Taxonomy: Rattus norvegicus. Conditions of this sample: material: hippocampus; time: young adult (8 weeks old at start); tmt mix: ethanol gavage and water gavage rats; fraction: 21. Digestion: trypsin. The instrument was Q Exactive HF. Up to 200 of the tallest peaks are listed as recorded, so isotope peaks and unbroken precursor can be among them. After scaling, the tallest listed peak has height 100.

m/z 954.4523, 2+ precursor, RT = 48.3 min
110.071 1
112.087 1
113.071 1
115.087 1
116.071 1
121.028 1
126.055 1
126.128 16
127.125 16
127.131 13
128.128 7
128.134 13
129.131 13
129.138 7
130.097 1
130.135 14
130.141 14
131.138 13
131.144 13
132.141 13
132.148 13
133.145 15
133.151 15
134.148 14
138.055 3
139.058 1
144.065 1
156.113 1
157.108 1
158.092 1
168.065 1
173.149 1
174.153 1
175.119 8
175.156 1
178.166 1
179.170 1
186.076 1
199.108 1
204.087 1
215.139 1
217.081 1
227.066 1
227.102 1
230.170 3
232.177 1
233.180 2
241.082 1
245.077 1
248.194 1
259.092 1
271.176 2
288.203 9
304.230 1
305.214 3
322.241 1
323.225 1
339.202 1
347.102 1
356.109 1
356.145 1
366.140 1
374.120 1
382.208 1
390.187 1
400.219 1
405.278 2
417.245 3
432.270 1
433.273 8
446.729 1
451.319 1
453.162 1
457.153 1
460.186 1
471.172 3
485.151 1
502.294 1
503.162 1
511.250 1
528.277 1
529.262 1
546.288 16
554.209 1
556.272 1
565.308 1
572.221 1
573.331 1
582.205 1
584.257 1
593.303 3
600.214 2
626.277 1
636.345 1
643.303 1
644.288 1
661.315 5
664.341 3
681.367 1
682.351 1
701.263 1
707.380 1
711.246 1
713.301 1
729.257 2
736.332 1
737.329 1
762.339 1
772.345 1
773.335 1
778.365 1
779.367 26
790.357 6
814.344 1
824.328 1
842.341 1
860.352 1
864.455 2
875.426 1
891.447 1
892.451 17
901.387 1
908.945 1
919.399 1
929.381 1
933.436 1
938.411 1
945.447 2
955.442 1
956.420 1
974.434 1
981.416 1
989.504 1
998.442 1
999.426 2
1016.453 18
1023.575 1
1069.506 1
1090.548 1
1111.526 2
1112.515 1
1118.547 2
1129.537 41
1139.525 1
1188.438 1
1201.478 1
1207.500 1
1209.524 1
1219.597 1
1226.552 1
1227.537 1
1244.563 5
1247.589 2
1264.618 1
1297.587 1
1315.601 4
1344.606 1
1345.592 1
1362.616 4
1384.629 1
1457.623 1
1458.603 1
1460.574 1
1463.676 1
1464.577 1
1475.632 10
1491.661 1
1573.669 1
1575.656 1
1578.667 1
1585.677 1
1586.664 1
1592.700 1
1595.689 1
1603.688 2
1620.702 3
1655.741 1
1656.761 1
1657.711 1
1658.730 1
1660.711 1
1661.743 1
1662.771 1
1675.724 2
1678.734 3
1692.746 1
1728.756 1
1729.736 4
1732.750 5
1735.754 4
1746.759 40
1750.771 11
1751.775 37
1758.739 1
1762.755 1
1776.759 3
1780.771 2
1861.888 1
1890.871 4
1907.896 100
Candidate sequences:
1. [+304.2071]-QC[+57.0215]ADLPEEDEELR	confident
Theoretical neutral mass: 1906.8903 Da | Explained intensity: 78% | Bond coverage: 12 of 12 | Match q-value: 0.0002 | From protein: Vacuolar protein sorting-associated protein 18 homolog (Vps18, F7F0E9) | Protein positions: 740-752 | Order not fixed by the main ion series: none
Ion assignments: precursor (1907.896) | y9 (1129.537) | b4 (779.367) | y8 (1016.453) | b5 (892.451) | y4 (546.288) | reporter (126.128) | reporter (127.125) | reporter (133.145) | reporter (133.151) | reporter (130.141) | reporter (130.135) | reporter (134.148) | reporter (132.148) | reporter (131.144) | reporter (129.131) | reporter (128.134) | reporter (132.141) | reporter (131.138) | reporter (127.131) | y12 (1475.632) | y2 (288.203) | b1 (433.273) | y1 (175.119) | reporter (129.138) | reporter (128.128) | y6 (790.357) | y5 (661.315) | y10 (1244.563) | y11 (1315.601) | b9 (1362.616) | b2 (593.303) | y3 (417.245) | b3 (664.341) | intact tag (305.214) | b11 (1620.702) | int PEED (471.172) | b7 (1118.547) | precursor-H2O++ (945.447) | a5 (864.455) | a1 (405.278) | y8-NH3 (999.426) | int PEEDEE (729.257) | b11-NH3 (1603.688) | b8 (1247.589) | int PEEDE (600.214) | y9-H2O (1111.526) | y2-NH3 (271.176) | a2 (565.308) | y1-NH3 (158.092) | a3 (636.345) | b10 (1491.661) | y7 (919.399) | y12-NH3 (1458.603) | int PEE (356.145) | y10-NH3 (1227.537) | int PE (227.102) | y4-H2O (528.277) | y5-NH3 (644.288) | y9-NH3 (1112.515) | y10-H2O (1226.552) | b4-NH3 (762.339) | int C[+57.0215]AD (347.102) | int EED (374.120) | immonium R-NH3 (112.087) | y6-H2O (772.345) | b5-NH3 (875.426) | int EE (259.092) | int ED (245.077) | a7 (1090.548) | int EED-H2O (356.109) | y12-H2O (1457.623) | y1-H2O (157.108) | y8-H2O (998.442) | y7-H2O (901.387) | y11-H2O (1297.587) | int EEDE (503.162) | int PE-CO (199.108) | a11 (1592.700) | a8 (1219.597) | y3-NH3 (400.219) | b6 (989.504) | y5-H2O (643.303) | int EE-H2O (241.082) | y9-H2O++ (556.272) | int C[+57.0215]ADL (460.186) | int ED-H2O (227.066) | y4-NH3 (529.262) | b9-H2O (1344.606) | int ED-CO (217.081) | y6-NH3 (773.335) | b9-NH3 (1345.592)